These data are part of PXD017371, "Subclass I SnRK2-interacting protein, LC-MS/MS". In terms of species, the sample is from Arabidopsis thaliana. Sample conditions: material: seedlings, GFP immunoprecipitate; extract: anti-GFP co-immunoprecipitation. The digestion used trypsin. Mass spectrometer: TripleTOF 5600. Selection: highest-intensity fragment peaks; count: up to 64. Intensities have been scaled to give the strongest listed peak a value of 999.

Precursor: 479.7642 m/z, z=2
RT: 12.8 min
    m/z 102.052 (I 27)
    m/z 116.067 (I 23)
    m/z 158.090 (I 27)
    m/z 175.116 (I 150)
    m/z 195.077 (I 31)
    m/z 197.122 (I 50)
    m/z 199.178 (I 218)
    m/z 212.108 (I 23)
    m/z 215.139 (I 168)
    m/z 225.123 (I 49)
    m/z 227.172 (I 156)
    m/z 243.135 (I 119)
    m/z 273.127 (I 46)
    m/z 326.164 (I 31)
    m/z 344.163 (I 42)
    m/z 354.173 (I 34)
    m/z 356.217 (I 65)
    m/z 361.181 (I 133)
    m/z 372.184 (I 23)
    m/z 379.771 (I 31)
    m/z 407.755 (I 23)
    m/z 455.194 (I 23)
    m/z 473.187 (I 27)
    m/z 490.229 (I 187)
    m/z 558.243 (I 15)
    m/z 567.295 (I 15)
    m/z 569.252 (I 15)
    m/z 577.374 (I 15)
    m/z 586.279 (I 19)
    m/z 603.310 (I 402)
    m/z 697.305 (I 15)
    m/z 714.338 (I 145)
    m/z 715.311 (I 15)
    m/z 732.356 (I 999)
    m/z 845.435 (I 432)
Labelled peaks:
175.116  y1
361.181  y3
490.229  y4
603.310  y5
732.356  y6
845.435  y7
227.172  b2
356.217  b3
158.090  y1-NH3
344.163  y3-NH3
586.279  y5-NH3
714.338  y6-H2O
199.178  a2
215.139  internal LE-CO
225.123  internal LE-H2O
243.135  internal LE
Best candidate: ILELEADR
How sure: high
Error: +0.8 ppm; Cleavages seen: 6 of 7; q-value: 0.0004